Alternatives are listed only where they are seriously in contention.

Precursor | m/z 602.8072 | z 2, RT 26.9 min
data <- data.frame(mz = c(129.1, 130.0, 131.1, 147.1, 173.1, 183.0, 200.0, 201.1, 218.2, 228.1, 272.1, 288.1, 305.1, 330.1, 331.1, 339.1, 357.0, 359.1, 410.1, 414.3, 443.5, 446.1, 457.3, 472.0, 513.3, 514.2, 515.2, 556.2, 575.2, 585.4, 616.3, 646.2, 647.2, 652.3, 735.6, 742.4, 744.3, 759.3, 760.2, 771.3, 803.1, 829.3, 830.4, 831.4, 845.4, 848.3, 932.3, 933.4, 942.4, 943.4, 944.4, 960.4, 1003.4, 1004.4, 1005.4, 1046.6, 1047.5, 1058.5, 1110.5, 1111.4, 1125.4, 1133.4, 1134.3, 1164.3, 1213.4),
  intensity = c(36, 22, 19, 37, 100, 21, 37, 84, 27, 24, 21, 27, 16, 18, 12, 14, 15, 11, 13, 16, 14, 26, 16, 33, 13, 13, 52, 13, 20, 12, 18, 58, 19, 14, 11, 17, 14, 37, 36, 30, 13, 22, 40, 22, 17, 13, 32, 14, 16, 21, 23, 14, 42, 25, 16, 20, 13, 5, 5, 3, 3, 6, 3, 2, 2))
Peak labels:
mz,ion
129.1,y1-H2O
147.1,y1
200.0,y2-H2O
218.2,y2 or a3
228.1,b3-H2O
357.0,b4-H2O
446.1,b5 or y4
575.2,y5
646.2,y6
647.2,y6 iso1
759.3,y7 or b8
830.4,y8
831.4,y8 iso1
942.4,y9-NH3
1046.6,y10
1047.5,y10 iso1
1058.5,b11
1133.4,y11
1134.3,y11 iso1
Best candidate: ASSEAIAEEVAK
Confidence: 0.99
Mods: none
Theoretical neutral mass: 1203.5983 Da
Share of listed intensity explained: 32%

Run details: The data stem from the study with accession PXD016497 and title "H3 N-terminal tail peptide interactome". Sample organism: Xenopus laevis. Sample conditions: material: egg extract; extract: biotinylated H3.3 N-terminal tail peptide pull-down, streptavidin beads. Digestion protease: trypsin. Fragment spectra were generated by HCD and measured on Orbitrap Fusion. Fragments were measured at unit resolution, so match them within 0.5 m/z.